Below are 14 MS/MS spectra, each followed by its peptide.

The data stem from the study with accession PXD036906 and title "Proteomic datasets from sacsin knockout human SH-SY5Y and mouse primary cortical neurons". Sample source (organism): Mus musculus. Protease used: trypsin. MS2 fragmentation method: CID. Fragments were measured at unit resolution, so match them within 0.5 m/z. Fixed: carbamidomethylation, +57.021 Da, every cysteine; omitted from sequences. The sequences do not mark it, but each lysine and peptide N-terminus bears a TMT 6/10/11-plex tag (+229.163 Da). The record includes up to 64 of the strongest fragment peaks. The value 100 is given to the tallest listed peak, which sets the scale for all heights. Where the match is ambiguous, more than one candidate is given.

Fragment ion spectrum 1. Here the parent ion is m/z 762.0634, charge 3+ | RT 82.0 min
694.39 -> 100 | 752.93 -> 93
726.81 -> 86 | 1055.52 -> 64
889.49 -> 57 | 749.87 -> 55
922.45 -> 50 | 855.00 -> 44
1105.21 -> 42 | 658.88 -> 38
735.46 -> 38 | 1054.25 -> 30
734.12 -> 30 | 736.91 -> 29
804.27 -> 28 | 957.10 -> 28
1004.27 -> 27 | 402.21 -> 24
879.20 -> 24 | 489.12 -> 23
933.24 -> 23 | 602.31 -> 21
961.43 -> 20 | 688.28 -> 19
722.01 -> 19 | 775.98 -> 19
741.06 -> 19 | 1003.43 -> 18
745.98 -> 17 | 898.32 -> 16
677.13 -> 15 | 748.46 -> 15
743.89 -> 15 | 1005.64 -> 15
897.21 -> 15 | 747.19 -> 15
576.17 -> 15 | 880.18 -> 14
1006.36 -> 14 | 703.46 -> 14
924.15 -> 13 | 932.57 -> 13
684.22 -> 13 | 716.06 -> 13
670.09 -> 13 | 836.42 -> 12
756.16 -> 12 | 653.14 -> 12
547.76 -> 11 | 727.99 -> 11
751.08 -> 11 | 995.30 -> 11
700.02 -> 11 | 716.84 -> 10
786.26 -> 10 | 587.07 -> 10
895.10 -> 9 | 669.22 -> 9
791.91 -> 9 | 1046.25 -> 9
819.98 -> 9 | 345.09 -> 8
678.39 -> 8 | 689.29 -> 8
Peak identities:
345.09  y3 +AVR
402.21  y4 +G
489.12  y5 +S
576.17  y6 +S
677.13  y7 +T
734.12  y8 +G
897.21  y9 +Y
961.43  b7
658.88  b10(2+) +IEI
694.39  b11(2+) +A
775.98  b12(2+) +Y
855.00  b14(2+) +GT
898.32  b15(2+) +S
1055.52  b19(2+)
889.49  b15-H2O(2+)
756.16  precursor-H2O(3+)
Top candidate: TSVSGNWIEIAYGTSSGAVR
Estimated confidence: very likely, 90%

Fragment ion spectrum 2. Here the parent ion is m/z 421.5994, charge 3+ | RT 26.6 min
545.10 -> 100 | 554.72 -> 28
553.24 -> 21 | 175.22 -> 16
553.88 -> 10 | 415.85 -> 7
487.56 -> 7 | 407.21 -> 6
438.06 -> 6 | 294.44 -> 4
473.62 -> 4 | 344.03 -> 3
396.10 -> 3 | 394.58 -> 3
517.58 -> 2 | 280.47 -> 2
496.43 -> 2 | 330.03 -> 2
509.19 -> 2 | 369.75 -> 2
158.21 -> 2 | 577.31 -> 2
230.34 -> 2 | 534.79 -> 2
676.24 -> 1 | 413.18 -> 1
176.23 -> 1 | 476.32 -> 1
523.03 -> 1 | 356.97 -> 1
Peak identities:
175.22  y1 +R
476.32  y4 +SVD
577.31  y5 +T
294.44  b1(2+) +K
344.03  b2(2+) +V
394.58  b3(2+) +T
438.06  b4(2+) +S
487.56  b5(2+) +V
545.10  b6(2+) +D
415.85  precursor-H2O(3+)
Top candidate: KVTSVDR
Estimated confidence: near certain, 99%

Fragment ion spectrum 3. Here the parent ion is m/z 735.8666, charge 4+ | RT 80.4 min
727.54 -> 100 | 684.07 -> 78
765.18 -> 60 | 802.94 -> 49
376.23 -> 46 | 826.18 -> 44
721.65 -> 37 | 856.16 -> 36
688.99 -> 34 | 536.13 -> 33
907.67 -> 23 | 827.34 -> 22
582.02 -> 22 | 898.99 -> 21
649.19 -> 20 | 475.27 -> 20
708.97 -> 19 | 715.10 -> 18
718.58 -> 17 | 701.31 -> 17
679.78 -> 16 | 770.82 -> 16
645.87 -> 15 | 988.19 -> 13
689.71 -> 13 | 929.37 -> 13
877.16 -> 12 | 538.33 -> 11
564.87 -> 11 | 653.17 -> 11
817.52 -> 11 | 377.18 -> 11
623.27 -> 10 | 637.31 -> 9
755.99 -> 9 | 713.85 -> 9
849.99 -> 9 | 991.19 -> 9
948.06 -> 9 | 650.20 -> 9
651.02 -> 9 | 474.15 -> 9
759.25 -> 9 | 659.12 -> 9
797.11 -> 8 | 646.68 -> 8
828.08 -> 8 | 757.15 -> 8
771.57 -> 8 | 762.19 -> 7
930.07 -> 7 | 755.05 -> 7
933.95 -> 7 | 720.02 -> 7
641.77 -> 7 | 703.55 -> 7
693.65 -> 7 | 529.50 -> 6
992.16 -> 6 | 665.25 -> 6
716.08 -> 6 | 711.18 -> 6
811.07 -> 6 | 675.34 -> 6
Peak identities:
376.23  y1 +K
475.27  y2 +V
826.18  y12(2+)
929.37  b6-H2O
377.18  y1+i
Top candidate: NLCWGSQSQPLYETVEDNDVK
Estimated confidence: very likely, 90%

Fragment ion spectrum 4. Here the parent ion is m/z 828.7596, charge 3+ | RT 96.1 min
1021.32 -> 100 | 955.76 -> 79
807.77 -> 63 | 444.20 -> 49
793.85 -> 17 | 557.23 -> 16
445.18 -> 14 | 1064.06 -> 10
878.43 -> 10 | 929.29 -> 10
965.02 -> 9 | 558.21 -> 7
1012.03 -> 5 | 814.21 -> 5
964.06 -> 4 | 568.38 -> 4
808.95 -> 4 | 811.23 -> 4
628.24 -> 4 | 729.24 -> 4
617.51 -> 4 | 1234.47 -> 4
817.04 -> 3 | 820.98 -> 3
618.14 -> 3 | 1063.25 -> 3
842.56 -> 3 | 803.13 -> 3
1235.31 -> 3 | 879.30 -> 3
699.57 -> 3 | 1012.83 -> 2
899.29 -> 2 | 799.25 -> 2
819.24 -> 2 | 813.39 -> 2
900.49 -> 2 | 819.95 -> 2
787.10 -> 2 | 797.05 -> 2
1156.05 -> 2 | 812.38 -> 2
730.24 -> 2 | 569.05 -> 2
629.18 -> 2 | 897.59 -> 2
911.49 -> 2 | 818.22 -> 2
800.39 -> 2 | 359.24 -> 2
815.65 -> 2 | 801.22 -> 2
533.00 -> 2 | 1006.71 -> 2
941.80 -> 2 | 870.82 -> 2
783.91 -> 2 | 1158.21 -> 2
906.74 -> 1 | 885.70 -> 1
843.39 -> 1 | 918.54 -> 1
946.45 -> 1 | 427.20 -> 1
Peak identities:
444.20  y4
557.23  y5 +L
628.24  y6 +A
729.24  y7 +T
817.04  y16(2+)
1234.47  b9
878.43  b14(2+)
929.29  b15(2+) +T
1021.32  b17(2+) +AL
807.77  y16-H2O(2+)
955.76  b16-H2O(2+)
445.18  y4+i
558.21  y5+i
629.18  y6+i
730.24  y7+i
1235.31  b9+i
Top candidate: AYDLCVLAVYDDGATALPATR
Estimated confidence: very likely, 90%

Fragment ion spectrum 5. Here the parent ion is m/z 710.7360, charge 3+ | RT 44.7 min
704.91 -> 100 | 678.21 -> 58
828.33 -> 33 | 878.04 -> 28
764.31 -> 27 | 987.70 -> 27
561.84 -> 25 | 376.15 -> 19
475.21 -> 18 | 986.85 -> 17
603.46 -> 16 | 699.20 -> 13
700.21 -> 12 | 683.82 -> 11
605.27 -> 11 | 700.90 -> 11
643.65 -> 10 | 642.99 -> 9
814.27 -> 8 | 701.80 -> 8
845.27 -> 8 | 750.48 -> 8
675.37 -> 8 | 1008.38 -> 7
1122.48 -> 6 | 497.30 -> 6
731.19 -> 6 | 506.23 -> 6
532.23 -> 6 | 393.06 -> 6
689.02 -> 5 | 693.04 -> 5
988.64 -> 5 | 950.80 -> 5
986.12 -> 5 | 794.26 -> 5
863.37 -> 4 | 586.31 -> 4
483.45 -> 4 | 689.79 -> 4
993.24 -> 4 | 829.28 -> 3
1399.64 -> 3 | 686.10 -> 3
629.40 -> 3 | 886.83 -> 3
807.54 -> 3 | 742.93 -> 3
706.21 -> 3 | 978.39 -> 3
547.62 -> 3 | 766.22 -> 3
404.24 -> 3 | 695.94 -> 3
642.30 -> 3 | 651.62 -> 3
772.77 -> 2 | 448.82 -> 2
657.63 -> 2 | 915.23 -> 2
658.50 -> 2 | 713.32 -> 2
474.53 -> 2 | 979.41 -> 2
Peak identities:
376.15  y1 +K
475.21  y2 +V
603.46  y3 +Q
845.27  y5 +NQ
1008.38  y6 +Y
750.48  b2 +KY
807.54  b3 +G
404.24  b3(2+)
497.30  b4(2+) +W
1122.48  b5 +E
561.84  b5(2+)
643.65  b6(2+) +Y
1399.64  b7 +N
764.31  b8(2+) +Q
828.33  b9(2+) +Q
878.04  b10(2+) +V
586.31  y3-NH3
713.32  y4-H2O
704.91  precursor-H2O(3+)
Top candidate: KYGWEYNQQVK
Estimated confidence: near certain, 99%

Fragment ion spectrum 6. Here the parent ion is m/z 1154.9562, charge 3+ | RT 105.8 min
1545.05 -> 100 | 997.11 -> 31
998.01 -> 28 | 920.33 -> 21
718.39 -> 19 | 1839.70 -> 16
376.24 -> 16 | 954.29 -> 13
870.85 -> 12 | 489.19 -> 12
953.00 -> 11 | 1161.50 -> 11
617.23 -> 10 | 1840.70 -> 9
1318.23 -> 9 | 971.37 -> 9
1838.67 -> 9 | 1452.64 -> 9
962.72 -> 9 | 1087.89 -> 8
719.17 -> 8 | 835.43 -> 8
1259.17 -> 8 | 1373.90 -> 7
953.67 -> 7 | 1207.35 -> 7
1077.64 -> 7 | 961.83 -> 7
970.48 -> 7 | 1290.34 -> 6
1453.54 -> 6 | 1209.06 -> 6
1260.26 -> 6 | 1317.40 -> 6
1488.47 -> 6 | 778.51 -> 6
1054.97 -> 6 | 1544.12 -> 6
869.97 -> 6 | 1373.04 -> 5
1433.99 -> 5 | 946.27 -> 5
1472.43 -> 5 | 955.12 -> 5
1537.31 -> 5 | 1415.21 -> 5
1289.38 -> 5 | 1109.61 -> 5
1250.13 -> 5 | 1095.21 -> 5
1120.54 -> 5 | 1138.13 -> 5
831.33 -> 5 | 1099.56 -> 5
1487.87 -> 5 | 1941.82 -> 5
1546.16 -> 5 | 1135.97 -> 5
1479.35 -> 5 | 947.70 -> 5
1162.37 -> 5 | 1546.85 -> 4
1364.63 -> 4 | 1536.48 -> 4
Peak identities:
376.24  y1 +K
489.19  y2 +L
617.23  y3 +Q
718.39  y4 +T
831.33  y5 +I
1161.50  y8 +NTD
1452.64  y10 +YQ
954.29  y15(2+)
870.85  b13(2+)
1838.67  b14 +V
920.33  b14(2+)
970.48  b15(2+) +T
1087.89  b17(2+) +AY
1259.17  b20(2+) +QNT
1373.04  b22(2+) +DI
1487.87  b24(2+) +TQ
1544.12  b25(2+) +L
997.11  b16-H2O(2+)
1250.13  b20-H2O(2+)
1453.54  y10+i
Top candidate: VQTFTFPETQFIAVTAYQNTDITQLK
Estimated confidence: near certain, 99%

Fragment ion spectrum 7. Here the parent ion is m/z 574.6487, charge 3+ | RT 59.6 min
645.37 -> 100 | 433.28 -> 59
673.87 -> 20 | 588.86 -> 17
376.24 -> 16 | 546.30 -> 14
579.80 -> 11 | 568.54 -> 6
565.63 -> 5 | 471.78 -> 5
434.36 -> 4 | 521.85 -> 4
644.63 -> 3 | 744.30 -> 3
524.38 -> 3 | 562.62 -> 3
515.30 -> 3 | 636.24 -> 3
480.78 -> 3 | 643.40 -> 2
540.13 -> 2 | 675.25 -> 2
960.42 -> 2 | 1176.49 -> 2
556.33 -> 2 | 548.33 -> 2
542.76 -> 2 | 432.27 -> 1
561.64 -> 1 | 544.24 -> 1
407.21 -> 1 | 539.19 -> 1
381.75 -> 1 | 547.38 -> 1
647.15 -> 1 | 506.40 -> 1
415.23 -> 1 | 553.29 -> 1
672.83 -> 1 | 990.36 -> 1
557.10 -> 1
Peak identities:
376.24  y1 +K
433.28  y2 +G
546.30  y3 +L
675.25  y4 +E
540.13  y8(2+)
643.40  b4
744.30  b5 +T
960.42  b7 +SE
524.38  b8(2+) +S
1176.49  b9 +E
588.86  b9(2+)
645.37  b10(2+) +L
673.87  b11(2+) +G
471.78  b7-H2O(2+)
515.30  b8-H2O(2+)
579.80  b9-H2O(2+)
636.24  b10-H2O(2+)
568.54  precursor-H2O(3+)
434.36  y2+i
547.38  y3+i
Top candidate: DQVATSESELGK
Estimated confidence: near certain, 99%

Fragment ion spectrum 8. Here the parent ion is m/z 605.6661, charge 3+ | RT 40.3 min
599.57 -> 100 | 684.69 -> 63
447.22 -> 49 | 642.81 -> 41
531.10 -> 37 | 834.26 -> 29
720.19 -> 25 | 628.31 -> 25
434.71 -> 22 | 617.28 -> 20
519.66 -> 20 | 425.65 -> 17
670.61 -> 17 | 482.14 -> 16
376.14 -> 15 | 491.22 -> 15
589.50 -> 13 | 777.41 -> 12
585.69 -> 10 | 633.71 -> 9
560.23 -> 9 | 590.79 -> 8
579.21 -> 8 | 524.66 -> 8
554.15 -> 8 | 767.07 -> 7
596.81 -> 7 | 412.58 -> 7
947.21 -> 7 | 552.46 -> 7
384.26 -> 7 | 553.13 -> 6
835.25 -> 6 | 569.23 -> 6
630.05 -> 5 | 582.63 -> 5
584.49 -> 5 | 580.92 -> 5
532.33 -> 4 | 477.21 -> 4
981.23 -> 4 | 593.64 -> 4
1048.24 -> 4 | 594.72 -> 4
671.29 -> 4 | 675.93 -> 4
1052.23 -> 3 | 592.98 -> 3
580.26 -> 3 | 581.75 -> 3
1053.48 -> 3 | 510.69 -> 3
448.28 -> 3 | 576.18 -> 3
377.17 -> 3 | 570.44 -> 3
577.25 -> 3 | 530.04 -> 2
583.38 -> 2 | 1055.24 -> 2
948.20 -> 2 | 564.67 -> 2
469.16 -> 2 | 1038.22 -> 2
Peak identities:
376.14  y1 +K
447.22  y2 +A
560.23  y3 +I
617.28  y4 +G
777.41  y5 +C
834.26  y6 +G
524.66  y8(2+) +TL
642.81  y10(2+) +VH
531.10  b3 +EGD
434.71  b6(2+) +VHT
491.22  b7(2+) +L
519.66  b8(2+) +G
628.31  b10(2+) +CG
684.69  b11(2+) +I
633.71  y10-H2O(2+)
425.65  b6-H2O(2+)
482.14  b7-H2O(2+)
590.79  b9-H2O(2+)
377.17  y1+i
448.28  y2+i
835.25  y6+i
Top candidate: EGDVHTLGCGIAK
Estimated confidence: near certain, 99%

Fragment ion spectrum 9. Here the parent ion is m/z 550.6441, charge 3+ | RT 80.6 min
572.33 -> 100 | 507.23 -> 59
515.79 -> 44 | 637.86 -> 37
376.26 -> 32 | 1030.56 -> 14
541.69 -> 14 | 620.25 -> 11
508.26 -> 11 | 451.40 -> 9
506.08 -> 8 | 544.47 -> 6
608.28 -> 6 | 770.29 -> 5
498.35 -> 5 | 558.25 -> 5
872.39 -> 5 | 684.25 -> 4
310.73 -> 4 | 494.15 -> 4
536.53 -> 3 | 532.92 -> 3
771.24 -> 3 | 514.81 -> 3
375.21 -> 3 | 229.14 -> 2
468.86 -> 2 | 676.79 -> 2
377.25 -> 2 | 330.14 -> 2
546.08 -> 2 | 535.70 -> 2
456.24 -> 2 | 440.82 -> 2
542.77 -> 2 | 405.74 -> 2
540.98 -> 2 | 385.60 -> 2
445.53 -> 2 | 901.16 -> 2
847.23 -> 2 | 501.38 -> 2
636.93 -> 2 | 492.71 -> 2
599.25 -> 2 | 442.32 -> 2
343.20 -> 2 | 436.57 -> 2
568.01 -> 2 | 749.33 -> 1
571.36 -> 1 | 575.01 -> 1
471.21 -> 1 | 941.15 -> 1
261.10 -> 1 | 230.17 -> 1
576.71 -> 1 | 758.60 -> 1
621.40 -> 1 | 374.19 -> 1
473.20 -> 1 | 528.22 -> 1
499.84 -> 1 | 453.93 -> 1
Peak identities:
376.26  y1 +K
507.23  y2 +M
620.25  y3 +I
310.73  y3(2+)
375.21  y4(2+) +E
456.24  b2 +LL
770.29  b5 +GPC
451.40  b6(2+) +M
1030.56  b7 +E
515.79  b7(2+)
572.33  b8(2+) +I
637.86  b9(2+) +M
377.25  y1+i
508.26  y2+i
621.40  y3+i
771.24  b5+i
Top candidate: LLGPCMEIMK
Estimated confidence: near certain, 99%

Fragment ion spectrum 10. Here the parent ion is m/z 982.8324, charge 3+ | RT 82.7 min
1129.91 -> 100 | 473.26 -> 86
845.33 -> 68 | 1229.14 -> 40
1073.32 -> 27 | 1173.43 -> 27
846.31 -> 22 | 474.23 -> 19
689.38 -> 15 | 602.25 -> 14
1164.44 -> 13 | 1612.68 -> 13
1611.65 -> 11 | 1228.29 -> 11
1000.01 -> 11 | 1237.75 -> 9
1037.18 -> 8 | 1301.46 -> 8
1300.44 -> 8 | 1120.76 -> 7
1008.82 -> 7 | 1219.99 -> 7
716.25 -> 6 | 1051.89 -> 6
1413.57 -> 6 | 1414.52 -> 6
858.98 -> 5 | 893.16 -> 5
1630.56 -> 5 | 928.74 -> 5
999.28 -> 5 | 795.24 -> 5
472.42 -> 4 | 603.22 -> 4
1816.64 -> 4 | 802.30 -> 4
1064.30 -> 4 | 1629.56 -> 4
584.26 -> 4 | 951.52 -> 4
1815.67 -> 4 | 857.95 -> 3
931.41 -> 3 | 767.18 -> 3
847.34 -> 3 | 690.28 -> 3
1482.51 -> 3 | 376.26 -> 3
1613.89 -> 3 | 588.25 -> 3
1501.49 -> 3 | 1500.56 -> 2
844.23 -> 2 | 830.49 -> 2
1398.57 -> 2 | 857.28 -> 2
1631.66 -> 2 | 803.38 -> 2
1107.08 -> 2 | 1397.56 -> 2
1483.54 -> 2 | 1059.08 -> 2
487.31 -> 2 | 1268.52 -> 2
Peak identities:
376.26  y1 +K
473.26  y2 +P
602.25  y3 +E
689.38  y4 +S
802.30  y5 +L
931.41  y6 +E
487.31  b3 +EGA
588.25  b4 +T
716.25  b6 +GA
845.33  b7 +E
1268.52  b11
1397.56  b12 +E
1815.67  b16
1073.32  b19(2+) +SLE
1129.91  b20(2+) +L
1173.43  b21(2+) +S
1237.75  b22(2+) +E
1107.08  y18-H2O(2+)
1164.44  b21-H2O(2+) or b21-NH3(2+)
474.23  y2+i
603.22  y3+i
803.38  y5+i
846.31  b7+i
1398.57  b12+i
1816.64  b16+i
Top candidate: EGATGAEPPQTETTSESLELSEPK
Estimated confidence: near certain, 99%

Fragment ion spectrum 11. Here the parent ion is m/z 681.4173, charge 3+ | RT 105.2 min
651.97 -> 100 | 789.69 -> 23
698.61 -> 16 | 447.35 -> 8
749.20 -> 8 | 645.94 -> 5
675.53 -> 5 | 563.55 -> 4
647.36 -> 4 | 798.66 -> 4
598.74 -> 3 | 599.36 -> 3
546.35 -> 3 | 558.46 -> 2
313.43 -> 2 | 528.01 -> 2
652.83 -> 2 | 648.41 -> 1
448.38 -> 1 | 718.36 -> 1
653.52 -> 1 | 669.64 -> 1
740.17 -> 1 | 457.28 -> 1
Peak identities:
447.35  y2 +KA
546.35  y3 +V
647.36  y4 +T
599.36  b3 +IQQ
528.01  b8(2+)
563.55  b9(2+) +A
598.74  b10(2+) +A
698.61  b12(2+) +QA
749.20  b13(2+) +T
798.66  b14(2+) +V
651.97  b15(3+) +K
789.69  b14-H2O(2+)
675.53  precursor-H2O(3+)
448.38  y2+i
648.41  y4+i
Top candidate: IQQLTALGAAQATVKA
Estimated confidence: very likely, 90%

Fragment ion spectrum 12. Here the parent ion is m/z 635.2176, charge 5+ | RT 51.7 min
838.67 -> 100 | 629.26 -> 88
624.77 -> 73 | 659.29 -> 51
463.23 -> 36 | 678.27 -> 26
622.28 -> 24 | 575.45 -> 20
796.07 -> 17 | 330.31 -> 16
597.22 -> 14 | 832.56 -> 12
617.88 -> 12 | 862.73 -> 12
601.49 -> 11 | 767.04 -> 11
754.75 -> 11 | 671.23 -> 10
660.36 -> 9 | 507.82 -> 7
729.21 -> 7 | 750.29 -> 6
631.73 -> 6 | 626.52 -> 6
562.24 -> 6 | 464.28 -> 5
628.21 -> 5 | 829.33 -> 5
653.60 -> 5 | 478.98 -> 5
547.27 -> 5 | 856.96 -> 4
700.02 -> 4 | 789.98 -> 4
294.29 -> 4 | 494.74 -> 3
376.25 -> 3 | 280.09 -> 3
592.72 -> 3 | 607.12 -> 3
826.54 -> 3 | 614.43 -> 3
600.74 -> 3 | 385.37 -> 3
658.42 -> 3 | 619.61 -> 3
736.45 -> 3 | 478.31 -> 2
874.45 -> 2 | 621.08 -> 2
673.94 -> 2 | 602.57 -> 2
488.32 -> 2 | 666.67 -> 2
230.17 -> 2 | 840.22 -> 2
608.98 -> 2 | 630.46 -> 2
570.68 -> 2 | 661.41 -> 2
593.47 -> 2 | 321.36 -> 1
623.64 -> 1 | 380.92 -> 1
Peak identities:
376.25  y1 +K
463.23  y2 +S
562.24  y3 +V
659.29  y4 +P
330.31  y4(2+)
874.45  y6 +SQ
826.54  y11(2+)
678.27  y15(3+)
862.73  y18(3+) +PVK
767.04  b13(3+)
796.07  b14(3+) +S
838.67  b15(3+) +Q
464.28  y2+i
660.36  y4+i
Top candidate: KPVKPPVSPKPILSQPVSK
Estimated confidence: near certain, 98%

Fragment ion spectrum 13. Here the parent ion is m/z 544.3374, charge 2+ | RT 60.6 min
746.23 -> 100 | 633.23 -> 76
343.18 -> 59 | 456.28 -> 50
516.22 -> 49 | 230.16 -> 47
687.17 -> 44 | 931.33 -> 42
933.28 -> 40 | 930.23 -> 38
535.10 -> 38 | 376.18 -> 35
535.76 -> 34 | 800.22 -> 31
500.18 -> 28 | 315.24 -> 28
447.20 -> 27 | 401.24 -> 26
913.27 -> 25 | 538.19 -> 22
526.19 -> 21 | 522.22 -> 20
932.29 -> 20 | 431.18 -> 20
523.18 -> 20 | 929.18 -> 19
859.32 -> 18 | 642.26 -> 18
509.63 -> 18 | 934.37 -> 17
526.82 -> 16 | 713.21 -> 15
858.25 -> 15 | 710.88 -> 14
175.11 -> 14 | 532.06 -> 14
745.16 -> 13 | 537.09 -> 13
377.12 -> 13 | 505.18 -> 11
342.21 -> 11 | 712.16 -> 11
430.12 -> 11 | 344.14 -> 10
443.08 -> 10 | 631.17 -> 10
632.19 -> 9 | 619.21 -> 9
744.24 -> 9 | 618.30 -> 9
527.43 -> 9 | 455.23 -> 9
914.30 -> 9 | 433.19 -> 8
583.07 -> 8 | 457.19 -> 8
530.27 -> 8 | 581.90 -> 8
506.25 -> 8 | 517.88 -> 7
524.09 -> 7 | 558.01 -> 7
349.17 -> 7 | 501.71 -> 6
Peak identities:
175.11  y1 +R
401.24  y3 +LL
631.17  y5 +TE
744.24  y6 +L
558.01  b3 +NLT
687.17  b4 +E
800.22  b5 +L
913.27  b6 +L
530.27  y4 or a3
535.10  precursor-H2O(2+)
914.30  b6+i
Top candidate: NLTELLR
Estimated confidence: very likely, 90%

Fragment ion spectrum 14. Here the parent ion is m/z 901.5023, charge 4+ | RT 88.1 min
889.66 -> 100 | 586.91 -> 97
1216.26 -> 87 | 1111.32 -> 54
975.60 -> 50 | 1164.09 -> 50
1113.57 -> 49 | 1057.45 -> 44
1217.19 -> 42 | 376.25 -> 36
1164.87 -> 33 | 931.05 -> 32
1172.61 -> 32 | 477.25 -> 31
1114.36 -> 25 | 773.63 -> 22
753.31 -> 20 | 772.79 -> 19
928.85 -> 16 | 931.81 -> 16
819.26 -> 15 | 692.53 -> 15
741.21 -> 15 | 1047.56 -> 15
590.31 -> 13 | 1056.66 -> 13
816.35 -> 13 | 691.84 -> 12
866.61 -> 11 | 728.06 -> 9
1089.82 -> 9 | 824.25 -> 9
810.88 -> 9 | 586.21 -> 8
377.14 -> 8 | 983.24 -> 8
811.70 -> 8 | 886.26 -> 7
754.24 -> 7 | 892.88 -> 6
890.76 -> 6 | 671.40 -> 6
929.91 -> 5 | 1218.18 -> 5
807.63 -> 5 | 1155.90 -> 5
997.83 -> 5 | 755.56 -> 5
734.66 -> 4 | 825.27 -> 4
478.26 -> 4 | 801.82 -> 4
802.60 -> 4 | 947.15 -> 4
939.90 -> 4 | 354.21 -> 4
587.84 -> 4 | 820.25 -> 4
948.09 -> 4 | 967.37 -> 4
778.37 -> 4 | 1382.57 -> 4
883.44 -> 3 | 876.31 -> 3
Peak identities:
376.25  y1 +K
819.26  y5
1172.61  y8 +PQQ
586.91  y8(2+)
1382.57  y10 +PI
691.84  y10(2+)
671.40  b8(2+)
728.06  b9(2+) +L
778.37  b10(2+) +T
983.24  b13(2+) +FDF
1047.56  b14(2+) +Q
1111.32  b15(2+) +Q
1216.26  b17(2+) +PI
810.88  y12-H2O(2+)
377.14  y1+i
Top candidate: SLSKPQEILTFDFQQPIPQQPMQSK
Estimated confidence: very likely, 90%